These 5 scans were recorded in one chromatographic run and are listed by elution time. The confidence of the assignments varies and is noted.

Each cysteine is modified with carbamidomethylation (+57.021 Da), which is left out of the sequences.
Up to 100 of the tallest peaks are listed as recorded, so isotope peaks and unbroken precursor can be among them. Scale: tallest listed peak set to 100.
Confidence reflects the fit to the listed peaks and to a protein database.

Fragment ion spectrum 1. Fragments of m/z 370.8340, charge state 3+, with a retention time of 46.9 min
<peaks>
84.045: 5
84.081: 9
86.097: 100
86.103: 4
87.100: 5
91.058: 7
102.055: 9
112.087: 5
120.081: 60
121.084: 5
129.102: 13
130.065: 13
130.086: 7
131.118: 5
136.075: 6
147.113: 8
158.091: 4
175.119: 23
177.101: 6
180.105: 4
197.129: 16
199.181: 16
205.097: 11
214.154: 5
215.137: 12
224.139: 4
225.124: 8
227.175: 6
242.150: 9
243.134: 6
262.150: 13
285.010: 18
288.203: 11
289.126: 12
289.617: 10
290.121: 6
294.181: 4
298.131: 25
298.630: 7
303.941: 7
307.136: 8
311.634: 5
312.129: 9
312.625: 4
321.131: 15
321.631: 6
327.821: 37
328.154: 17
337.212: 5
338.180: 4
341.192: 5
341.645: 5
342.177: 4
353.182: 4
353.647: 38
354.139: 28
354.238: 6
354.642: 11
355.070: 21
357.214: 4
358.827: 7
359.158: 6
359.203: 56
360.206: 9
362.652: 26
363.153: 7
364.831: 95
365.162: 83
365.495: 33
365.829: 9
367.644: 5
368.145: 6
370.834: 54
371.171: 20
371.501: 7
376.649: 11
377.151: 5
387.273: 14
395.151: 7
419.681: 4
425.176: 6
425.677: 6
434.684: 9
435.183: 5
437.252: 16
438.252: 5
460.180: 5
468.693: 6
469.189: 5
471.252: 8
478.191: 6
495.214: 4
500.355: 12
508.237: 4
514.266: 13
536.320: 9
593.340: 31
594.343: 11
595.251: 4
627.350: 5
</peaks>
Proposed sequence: EIWGVEPSR and a calcium ion in place of two protons (+37.947 Da), position not fixed by the fragments (probable, 90%)
Fragment matches: 84.045 = immonium E-H2O, 86.097 = immonium L/I, 87.100 = immonium L/I isotope, 102.055 = a1, 112.087 = immonium R-NH3, 158.091 = y1-NH3, 175.119 = y1, 180.105 = y3++, 215.137 = a2, 225.124 = b2-H2O, 243.134 = b2, 262.150 = y2, 327.821 = y8+++, 328.154 = y8+++ isotope, 341.192 = y3-H2O, 341.645 = y6++, 342.177 = y3-NH3, 359.203 = y3, 360.206 = y3 isotope, 364.831 = p-H2O+++, 365.162 = p-H2O+++ isotope, 365.495 = p-H2O+++ 2nd isotope, 365.829 = p-H2O+++ 3rd isotope, 370.834 = p+++, 371.171 = p+++ isotope, 425.677 = y7-H2O++, 434.684 = y7++, 435.183 = y7++ isotope

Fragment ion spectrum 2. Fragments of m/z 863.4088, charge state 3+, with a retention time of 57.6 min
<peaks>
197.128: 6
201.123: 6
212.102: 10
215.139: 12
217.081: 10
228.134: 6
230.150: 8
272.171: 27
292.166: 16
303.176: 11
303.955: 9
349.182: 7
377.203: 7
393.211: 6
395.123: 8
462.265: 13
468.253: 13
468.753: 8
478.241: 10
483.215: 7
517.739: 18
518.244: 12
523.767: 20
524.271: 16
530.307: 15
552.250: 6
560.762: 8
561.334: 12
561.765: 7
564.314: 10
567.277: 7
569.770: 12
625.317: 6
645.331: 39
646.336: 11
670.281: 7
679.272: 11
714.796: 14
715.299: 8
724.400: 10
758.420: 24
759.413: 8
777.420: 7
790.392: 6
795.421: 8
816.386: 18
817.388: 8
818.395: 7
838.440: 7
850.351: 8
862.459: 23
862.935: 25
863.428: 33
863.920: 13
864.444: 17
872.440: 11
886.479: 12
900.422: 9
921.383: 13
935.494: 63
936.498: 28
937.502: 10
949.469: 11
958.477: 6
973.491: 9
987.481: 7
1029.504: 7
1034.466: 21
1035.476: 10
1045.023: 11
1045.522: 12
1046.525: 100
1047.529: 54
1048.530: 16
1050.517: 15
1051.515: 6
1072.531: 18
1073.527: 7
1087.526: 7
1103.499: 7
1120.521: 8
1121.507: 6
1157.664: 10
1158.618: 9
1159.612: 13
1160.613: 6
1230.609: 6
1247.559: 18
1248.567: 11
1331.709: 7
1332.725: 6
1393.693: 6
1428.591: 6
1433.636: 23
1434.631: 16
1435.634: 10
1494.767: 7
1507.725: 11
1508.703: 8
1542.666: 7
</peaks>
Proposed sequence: TDLNH[+15.9949]ENLKGGDDLDPNYVLSSR (possible, 60%); or none of these (possible, 40%)
Fragment matches: 217.081 = b2, 349.182 = y3, 462.265 = y4, 468.253 = y8++, 468.753 = y8++ isotope, 561.334 = y5, 569.770 = b10++, 724.400 = y6, 838.440 = y7, 935.494 = y8, 936.498 = y8 isotope, 937.502 = y8 2nd isotope, 1050.517 = y9, 1051.515 = y9 isotope, 1120.521 = b20++, 1121.507 = b10-NH3, 1433.636 = y13-NH3, 1434.631 = y13-NH3 isotope, 1435.634 = y13-NH3 2nd isotope

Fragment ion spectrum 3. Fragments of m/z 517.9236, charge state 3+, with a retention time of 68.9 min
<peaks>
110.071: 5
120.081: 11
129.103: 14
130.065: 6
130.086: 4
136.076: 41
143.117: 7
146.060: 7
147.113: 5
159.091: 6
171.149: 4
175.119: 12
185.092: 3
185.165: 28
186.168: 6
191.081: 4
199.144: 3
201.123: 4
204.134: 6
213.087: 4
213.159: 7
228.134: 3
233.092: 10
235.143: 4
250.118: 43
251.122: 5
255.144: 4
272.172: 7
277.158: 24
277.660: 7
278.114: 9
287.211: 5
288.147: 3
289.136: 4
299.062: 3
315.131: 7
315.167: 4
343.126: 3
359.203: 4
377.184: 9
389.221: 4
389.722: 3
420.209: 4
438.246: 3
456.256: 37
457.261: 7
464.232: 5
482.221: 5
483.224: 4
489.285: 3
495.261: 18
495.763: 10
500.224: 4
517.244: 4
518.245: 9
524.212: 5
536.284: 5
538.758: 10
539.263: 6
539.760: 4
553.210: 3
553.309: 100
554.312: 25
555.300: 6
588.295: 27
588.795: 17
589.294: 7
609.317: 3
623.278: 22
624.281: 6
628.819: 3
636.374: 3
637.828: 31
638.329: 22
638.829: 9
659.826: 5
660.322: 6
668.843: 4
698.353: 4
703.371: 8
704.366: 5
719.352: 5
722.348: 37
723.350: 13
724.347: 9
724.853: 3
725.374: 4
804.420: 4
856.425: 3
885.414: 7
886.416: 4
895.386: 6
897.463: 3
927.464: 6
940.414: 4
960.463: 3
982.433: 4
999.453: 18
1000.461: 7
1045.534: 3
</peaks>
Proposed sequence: NYVVLSWDPPSPR with a sodium ion in place of a proton (+21.982 Da) (unlocalised) (probable, 90%)
Taxon: Mus musculus
Fragment matches: 136.076 = immonium Y, 159.091 = immonium W, 171.149 = internal VV-CO, 175.119 = y1, 185.092 = internal PS, 185.165 = internal VL-CO, 186.168 = internal VL-CO isotope, 199.144 = internal VV, 201.123 = internal LS, 213.159 = internal VL, 250.118 = a2, 251.122 = a2 isotope, 255.144 = y2-NH3, 272.172 = y2, 277.158 = y5++, 277.660 = y5++ isotope, 278.114 = b2, 359.203 = y3, 377.184 = b3, 438.246 = y4-H2O, 456.256 = y4, 457.261 = y4 isotope, 482.221 = y8++, 524.212 = internal LSWD[+21.9819], 536.284 = y5-NH3, 538.758 = y9++, 539.263 = y9++ isotope, 539.760 = y9++ 2nd isotope, 553.309 = y5, 554.312 = y5 isotope, 588.295 = y10++, 588.795 = y10++ isotope, 589.294 = y10++ 2nd isotope, 628.819 = y11-H2O++, 637.828 = y11++, 638.329 = y11++ isotope, 638.829 = y11++ 2nd isotope, 982.433 = b8-NH3, 999.453 = b8, 1000.461 = b8 isotope

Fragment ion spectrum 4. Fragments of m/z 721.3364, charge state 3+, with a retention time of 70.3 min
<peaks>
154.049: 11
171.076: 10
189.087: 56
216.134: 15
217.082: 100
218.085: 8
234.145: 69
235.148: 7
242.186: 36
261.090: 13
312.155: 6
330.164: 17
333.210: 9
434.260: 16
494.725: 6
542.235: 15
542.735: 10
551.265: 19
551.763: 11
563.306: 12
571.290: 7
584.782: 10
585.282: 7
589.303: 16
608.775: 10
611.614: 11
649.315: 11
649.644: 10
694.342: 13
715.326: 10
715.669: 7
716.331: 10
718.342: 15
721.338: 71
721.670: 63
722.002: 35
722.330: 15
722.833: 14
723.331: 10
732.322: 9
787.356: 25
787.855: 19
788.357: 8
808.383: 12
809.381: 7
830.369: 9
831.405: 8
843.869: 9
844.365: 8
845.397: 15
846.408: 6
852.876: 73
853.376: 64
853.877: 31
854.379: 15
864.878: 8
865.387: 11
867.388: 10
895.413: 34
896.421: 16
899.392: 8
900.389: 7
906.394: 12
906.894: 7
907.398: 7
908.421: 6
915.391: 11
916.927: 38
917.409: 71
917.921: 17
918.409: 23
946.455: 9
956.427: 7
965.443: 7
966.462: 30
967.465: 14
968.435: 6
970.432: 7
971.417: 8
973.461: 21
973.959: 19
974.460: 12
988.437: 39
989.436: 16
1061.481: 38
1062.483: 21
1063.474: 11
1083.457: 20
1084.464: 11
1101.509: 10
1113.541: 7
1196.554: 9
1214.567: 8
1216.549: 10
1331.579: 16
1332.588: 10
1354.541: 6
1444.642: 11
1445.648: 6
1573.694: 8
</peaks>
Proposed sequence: SELKMEIDDLASNMETVSK + a sodium ion in place of a proton (+21.982 Da) (site open) (probable, 90%)
Taxon: Mus musculus
Fragment matches: 189.087 = a2, 216.134 = y2-H2O, 217.082 = b2, 218.085 = b2 isotope, 234.145 = y2, 235.148 = y2 isotope, 242.186 = internal LK, 261.090 = internal ME, 312.155 = b3-H2O, 330.164 = b3, 333.210 = y3, 434.260 = y4, 542.235 = b9++, 542.735 = b9++ isotope, 563.306 = y5, 571.290 = b5-H2O, 589.303 = b5, 608.775 = y11++, 611.614 = y16+++, 649.315 = y17+++, 649.644 = y17+++ isotope, 694.342 = y6, 715.326 = p-H2O+++, 718.342 = b6, 721.338 = p+++, 721.670 = p+++ isotope, 722.002 = p+++ 2nd isotope, 787.356 = y14++, 787.855 = y14++ isotope, 788.357 = y14++ 2nd isotope, 808.383 = y7, 809.381 = y7 isotope, 843.869 = y15-H2O++, 844.365 = y15-H2O++ isotope, 852.876 = y15++, 853.376 = y15++ isotope, 853.877 = y15++ 2nd isotope, 854.379 = y15++ 3rd isotope, 864.878 = b15++, 865.387 = b15++ isotope, 895.413 = y8, 896.421 = y8 isotope, 906.394 = b16-H2O++, 906.894 = b16-H2O++ isotope, 907.398 = b16-H2O++ 2nd isotope, 915.391 = b16++, 916.927 = y16++, 946.455 = b8, 956.427 = b17-NH3++, 966.462 = y9, 967.465 = y9 isotope, 973.461 = y17++, 973.959 = y17++ isotope, 974.460 = y17++ 2nd isotope, 1083.457 = b9, 1084.464 = b9 isotope, 1196.554 = b10, 1216.549 = y11, 1331.579 = y12, 1332.588 = y12 isotope, 1444.642 = y13, 1445.648 = y13 isotope, 1573.694 = y14

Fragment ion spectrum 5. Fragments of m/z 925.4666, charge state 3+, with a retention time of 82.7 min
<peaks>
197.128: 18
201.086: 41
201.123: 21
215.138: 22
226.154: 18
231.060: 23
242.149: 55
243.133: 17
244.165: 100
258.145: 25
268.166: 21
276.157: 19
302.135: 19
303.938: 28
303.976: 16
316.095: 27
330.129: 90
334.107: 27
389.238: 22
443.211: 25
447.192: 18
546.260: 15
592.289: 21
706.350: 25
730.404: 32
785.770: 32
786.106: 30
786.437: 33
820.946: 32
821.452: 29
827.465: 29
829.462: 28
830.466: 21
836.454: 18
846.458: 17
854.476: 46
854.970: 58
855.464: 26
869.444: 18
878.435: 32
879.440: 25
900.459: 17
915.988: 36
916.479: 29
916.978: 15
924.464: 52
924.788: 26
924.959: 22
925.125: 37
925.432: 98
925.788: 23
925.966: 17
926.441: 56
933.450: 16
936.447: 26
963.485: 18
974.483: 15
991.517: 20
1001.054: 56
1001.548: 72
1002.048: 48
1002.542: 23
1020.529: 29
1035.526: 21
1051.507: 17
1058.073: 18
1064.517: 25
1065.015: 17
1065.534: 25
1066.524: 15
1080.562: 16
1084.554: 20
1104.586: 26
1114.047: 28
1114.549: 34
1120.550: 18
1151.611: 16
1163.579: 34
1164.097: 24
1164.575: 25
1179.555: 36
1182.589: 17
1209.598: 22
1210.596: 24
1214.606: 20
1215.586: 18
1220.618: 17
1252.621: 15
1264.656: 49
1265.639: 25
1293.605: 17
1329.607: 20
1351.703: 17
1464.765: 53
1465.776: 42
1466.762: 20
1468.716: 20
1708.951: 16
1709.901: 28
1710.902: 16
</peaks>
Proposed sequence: DDVLYETETPPDLEKGVCELLIPK via the M+1 peak (likely, 70%); or none of these (unlikely, 30%)
Fragment matches: 226.154 = y2-H2O, 231.060 = b2, 244.165 = y2, 302.135 = a3, 330.129 = b3, 443.211 = b4, 854.476 = y15++, 854.970 = y15++ isotope, 855.464 = y15++ 2nd isotope, 925.125 = p+++, 1084.554 = y19++

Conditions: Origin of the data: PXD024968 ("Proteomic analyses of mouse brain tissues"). The sample analysed here came from Mus musculus. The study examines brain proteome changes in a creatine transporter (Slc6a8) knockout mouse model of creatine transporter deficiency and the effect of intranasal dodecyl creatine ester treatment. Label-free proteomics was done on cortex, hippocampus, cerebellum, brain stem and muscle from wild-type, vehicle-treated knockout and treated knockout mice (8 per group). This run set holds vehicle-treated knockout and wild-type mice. Protease: trypsin. Fragmentation: HCD; instrument: Q Exactive HF.